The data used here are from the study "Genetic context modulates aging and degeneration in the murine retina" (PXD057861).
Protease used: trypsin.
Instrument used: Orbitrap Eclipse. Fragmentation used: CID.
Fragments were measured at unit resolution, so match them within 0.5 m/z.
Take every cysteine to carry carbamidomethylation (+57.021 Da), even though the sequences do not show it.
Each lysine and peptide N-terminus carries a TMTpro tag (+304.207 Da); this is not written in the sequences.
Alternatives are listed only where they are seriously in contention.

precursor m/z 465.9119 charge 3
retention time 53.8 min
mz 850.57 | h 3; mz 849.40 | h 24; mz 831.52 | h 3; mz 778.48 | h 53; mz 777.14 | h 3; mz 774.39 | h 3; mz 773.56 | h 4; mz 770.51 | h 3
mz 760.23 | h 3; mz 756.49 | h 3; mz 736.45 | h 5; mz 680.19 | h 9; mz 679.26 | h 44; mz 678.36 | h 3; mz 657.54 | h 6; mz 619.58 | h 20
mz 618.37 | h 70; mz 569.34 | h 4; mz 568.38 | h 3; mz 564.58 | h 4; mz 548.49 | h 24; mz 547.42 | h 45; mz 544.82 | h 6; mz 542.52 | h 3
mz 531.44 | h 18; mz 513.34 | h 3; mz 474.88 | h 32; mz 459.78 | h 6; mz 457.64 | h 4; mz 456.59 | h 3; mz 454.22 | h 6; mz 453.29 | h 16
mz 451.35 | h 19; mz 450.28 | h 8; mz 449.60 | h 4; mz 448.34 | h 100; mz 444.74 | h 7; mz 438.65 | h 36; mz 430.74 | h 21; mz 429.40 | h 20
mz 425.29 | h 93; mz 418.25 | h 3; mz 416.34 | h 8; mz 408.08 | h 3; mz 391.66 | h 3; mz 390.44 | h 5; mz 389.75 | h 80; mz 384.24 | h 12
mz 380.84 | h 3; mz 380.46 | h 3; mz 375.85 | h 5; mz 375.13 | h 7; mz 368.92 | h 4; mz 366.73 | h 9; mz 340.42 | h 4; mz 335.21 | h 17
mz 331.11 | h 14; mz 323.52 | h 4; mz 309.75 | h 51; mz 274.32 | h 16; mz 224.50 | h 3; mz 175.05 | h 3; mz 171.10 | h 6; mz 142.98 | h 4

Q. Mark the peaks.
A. y1 175.05, y2 335.21, y3 448.34, y4 547.42, y4(2+) 274.32, y5 618.37, y5(2+) 309.75, b4 679.26, b5 778.48, b5(2+) 389.75, b6 849.40, b6(2+) 425.29, b7(2+) 474.88, b8(2+) 531.44, b4 iso1 680.19, b6 iso1 850.57

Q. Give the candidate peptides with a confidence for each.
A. SDDGVAVICR (0.99)

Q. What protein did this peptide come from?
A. Cell adhesion molecule 2 (Cadm2, Q8BLQ9), residues 195 to 204.

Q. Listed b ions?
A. b4, b5, b6, b7 and b8.

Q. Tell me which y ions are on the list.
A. y1, y2, y3, y4 and y5.